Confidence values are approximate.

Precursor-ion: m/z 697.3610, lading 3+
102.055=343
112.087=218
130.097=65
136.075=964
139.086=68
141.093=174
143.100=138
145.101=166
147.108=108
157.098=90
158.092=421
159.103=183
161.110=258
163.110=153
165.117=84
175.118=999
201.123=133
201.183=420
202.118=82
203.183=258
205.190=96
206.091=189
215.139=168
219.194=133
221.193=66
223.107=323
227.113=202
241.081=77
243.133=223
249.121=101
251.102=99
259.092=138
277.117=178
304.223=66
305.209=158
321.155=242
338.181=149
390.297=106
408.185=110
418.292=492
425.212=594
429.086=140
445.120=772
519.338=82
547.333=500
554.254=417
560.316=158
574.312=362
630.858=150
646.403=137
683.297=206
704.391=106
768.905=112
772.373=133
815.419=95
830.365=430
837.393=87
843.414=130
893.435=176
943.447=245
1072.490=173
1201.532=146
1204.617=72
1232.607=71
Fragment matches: 102.06 immonium E | 112.09 immonium R-NH3 | 136.08 immonium Y | 158.09 y1-NH3 | 175.12 y1 | 215.14 int(EI-CO) | 223.11 int(SY-CO) | 241.08 int(EE-H2O) | 243.13 int(EI) | 249.12 int(FE-CO) | 251.10 int(SY) | 259.09 int(EE) | 277.12 int(FE) | 305.21 whole tag | 321.16 y2-NH3 | 338.18 y2 | 390.30 a1 | 408.19 y3-NH3 | 418.29 b1 | 425.21 y3 | 519.34 a2 | 547.33 b2 | 554.25 y4 | 574.31 b7 2+ | 630.86 b8 2+ | 646.40 b3 | 683.30 y5 | 704.39 b9 2+ | 768.91 b10 2+ | 772.37 y12 2+ | 830.37 y6 | 943.45 y7 | 1072.49 y8 | 1201.53 y9
Rank 1: [+304.2054]-IEVSREEIFEESYR
Probability: 99%
Formula: C85[13C]7H144N23[15N]O31; Theoretical neutral mass: 2089.0635 Da; Precursor error: -1.1 ppm; Precursor neutral mass: 2089.061 Da; Residues whose order the peaks leave open: S4-R5

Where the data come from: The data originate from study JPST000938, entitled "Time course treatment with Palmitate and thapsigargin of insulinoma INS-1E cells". Sample species: Rattus rattus. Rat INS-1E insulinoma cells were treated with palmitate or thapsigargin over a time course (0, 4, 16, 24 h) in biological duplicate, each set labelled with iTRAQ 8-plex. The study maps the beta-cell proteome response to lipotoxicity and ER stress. Recorded for this sample: material: INS-1E insulinoma cells; strain: INS-1E. Proteins were digested with trypsin. Fragment spectra were generated by HCD and measured on LTQ Orbitrap Velos.